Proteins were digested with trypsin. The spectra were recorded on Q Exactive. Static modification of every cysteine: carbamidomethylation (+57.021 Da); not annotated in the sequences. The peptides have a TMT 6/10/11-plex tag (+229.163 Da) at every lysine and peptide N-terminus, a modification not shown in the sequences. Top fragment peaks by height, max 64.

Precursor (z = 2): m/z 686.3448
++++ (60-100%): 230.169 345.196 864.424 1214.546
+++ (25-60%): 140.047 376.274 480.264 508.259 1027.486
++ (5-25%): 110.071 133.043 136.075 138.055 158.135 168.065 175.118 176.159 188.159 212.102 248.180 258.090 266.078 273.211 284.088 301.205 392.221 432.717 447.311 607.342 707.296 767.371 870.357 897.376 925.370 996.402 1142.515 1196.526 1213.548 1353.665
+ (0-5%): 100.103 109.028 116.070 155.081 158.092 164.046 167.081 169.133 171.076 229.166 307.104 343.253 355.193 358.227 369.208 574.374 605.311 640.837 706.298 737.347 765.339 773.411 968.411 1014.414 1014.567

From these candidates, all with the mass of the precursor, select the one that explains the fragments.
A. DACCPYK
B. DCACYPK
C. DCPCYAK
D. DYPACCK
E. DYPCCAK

E; DYPCCAK. Matching b and y ions: 4 for A, 4 for B, 6 for C, 9 for D and 13 for E.

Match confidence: 0.99
Peak annotations: 133.043 imm C(cam), 136.075 imm Y, 230.169 tag ion, 345.196 b1, 376.274 y1, 432.717 y5^2, 447.311 y2, 480.264 a2, 508.259 b2, 605.311 b3, 607.342 y3, 737.347 a4, 765.339 b4, 767.371 y4, 864.424 y5, 897.376 a5, 925.370 b5, 968.411 a6, 996.402 b6, 1027.486 y6